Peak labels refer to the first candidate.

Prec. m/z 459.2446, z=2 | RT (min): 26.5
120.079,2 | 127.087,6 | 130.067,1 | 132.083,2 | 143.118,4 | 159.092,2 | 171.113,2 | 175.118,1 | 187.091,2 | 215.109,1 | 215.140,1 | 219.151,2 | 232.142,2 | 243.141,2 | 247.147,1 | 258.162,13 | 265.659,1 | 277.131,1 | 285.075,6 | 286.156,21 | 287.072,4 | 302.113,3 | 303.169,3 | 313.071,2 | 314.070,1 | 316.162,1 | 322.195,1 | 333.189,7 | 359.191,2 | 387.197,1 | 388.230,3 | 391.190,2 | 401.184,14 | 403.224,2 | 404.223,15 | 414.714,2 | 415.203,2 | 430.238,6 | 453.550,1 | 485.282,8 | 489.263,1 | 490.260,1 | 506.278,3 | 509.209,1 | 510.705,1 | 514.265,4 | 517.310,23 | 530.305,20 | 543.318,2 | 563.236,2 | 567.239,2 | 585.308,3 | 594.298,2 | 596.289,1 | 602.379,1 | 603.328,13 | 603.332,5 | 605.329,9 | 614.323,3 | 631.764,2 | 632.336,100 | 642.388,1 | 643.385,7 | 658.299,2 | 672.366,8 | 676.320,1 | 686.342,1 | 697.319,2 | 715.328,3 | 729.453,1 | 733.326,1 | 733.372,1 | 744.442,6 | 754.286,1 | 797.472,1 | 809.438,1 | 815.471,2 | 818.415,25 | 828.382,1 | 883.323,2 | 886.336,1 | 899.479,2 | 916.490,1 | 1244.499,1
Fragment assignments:
175.12 → y1
232.14 → y2
333.19 → y3
404.22 → y4
517.31 → y5
632.34 → y6
818.42 → y7
286.16 → b2
401.18 → b3
514.27 → b4
585.31 → b5
686.34 → b6
215.11 → y2-NH3
316.16 → y3-NH3
387.20 → y4-NH3
614.32 → y6-H2O
258.16 → a2
302.11 → WD internal
415.20 → WDL internal
159.09 → immonium W
What it could be:
#1 VWDLATGR: 99%
Chemical formula: C41H64N12O12
Protein match: Small ribosomal subunit protein RACK1 (P69103)
Organism: Trypanosoma brucei
Measured neutral mass: 916.475 Da

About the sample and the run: The analysed material came from Trypanosoma brucei. Recorded for this sample: genotype: PIH1D1 RNAi knockdown. Protease: trypsin. Acquisition instrument: TripleTOF 5600.